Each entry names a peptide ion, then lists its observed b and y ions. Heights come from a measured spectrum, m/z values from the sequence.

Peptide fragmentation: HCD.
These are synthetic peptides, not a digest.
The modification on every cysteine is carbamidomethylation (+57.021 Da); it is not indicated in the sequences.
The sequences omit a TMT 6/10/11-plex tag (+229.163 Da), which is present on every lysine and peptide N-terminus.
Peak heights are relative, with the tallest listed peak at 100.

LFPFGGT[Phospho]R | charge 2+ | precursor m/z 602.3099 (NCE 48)
1. 175.119 26 y1
2. 343.254 100 b1
3. 490.323 75 b2
4. 587.375 3 b3
5. 734.444 4 b4
6. 791.465 2 b5

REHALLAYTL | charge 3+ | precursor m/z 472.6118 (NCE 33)
1. 132.102 17 y1
2. 233.150 14 y2
3. 362.209 5 b4 2+
4. 418.751 20 b5 2+
5. 475.293 45 b6 2+
6. 510.811 100 b7 2+
7. 592.343 29 b8 2+
8. 642.867 4 b9 2+
9. 836.494 1 b5
10. 1020.615 3 b7

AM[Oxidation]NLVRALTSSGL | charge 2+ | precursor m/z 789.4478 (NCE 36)
1. 132.102 19 y1
2. 189.123 39 y2
3. 276.155 31 y3
4. 301.207 100 b1
5. 363.187 16 y4
6. 448.243 13 b2
7. 464.235 14 y5
8. 465.773 23 b6 2+
9. 501.292 5 b7 2+
10. 557.834 10 b8 2+
11. 562.286 12 b3
12. 577.319 5 y6
13. 608.358 16 b9 2+
14. 651.874 14 b10 2+
15. 675.370 33 b4
16. 695.390 25 b11 2+
17. 723.900 19 b12 2+
18. 774.438 29 b5
19. 804.457 24 y8
20. 903.526 30 y9
21. 1016.610 18 y10
22. 1130.653 47 y11
23. 1277.688 6 y12

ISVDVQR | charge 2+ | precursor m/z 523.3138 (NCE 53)
1. 175.119 100 y1
2. 303.178 12 y2
3. 343.254 36 b1
4. 402.246 44 y3
5. 430.286 50 b2
6. 517.273 3 y4
7. 529.355 12 b3
8. 644.382 45 b4
9. 703.373 3 y6

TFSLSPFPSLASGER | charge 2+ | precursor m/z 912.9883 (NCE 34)
1. 175.119 44 y1
2. 304.162 2 y2
3. 331.218 66 b1
4. 361.183 7 y3
5. 408.714 1 y8 2+
6. 448.215 12 y4
7. 478.286 46 b2
8. 519.252 10 y5
9. 565.318 72 b3
10. 632.336 4 y6
11. 678.402 66 b4
12. 719.368 4 y7
13. 765.434 100 b5
14. 816.421 38 y8
15. 862.487 3 b6
16. 963.489 7 y9
17. 1009.556 39 b7
18. 1060.542 93 y10
19. 1147.574 58 y11
20. 1193.640 6 b9
21. 1260.658 19 y12
22. 1306.724 5 b10
23. 1347.690 27 y13
24. 1377.762 5 b11
25. 1464.794 2 b12
26. 1494.759 23 y14
27. 1650.858 6 b14

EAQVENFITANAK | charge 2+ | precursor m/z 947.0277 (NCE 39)
1. 359.213 72 b1
2. 376.276 51 y1
3. 430.250 52 b2
4. 447.313 33 y2
5. 558.308 100 b3
6. 561.356 34 y3
7. 632.393 28 y4
8. 657.377 37 b4
9. 733.441 41 y5
10. 786.419 32 b5
11. 846.525 17 y6
12. 900.462 34 b6
13. 993.593 9 y7
14. 1047.531 28 b7
15. 1107.636 9 y8
16. 1160.615 15 b8
17. 1236.679 11 y9
18. 1261.663 6 b9
19. 1332.700 3 b10
20. 1335.747 5 y10
21. 1446.743 5 b11
22. 1463.806 2 y11
23. 1517.780 2 b12
24. 1534.843 3 y12

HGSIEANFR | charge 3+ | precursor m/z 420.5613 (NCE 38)
1. 175.119 100 y1
2. 256.145 40 b3 2+
3. 312.687 13 b4 2+
4. 322.187 18 y2
5. 377.208 49 b5 2+
6. 412.727 24 b6 2+
7. 418.717 3 y7 2+
8. 436.230 17 y3
9. 469.748 26 b7 2+
10. 507.267 76 y4
11. 543.282 10 b8 2+
12. 636.310 35 y5
13. 749.394 17 y6
14. 893.448 9 y8

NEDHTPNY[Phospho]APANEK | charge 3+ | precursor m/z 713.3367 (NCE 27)
1. 363.174 4 b4 2+
2. 376.276 11 y1
3. 394.229 28 y5 2+
4. 413.698 10 b5 2+
5. 429.748 7 y6 2+
6. 473.256 2 b2
7. 505.318 7 y2
8. 519.246 11 b7 2+
9. 588.283 11 b3
10. 619.361 16 y3
11. 640.761 49 b8 2+
12. 656.810 65 y9 2+
13. 676.279 90 b9 2+
14. 690.398 9 y4
15. 707.334 51 y10 2+
16. 725.342 20 b4
17. 760.324 5 b11 2+
18. 775.864 3 y11 2+
19. 787.451 100 y5
20. 817.346 2 b12 2+
21. 826.389 42 b5
22. 858.488 14 y6
23. 1101.518 4 y7
24. 1312.614 3 y9
25. 1351.552 4 b9

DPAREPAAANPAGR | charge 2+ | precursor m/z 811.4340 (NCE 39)
1. 175.119 4 y1
2. 345.197 8 b1
3. 400.230 3 y4
4. 611.823 3 b10 2+
5. 639.339 100 y13 2+
6. 660.349 1 b11 2+
7. 695.867 1 b12 2+
8. 798.431 1 b5
9. 824.437 8 y9
10. 953.480 2 y10

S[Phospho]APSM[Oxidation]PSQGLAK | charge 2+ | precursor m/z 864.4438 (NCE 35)
1. 376.276 73 y1
2. 397.169 61 b1
3. 447.313 57 y2
4. 465.285 6 y7 2+
5. 468.206 14 b2
6. 538.802 3 y8 2+
7. 560.397 18 y3
8. 617.418 58 y4
9. 630.845 5 y10 2+
10. 652.290 3 b4
11. 745.477 20 y5
12. 799.326 3 b5
13. 929.562 100 y7
14. 1076.597 3 y8
15. 1163.629 3 y9
16. 1260.682 14 y10
17. 1331.719 3 y11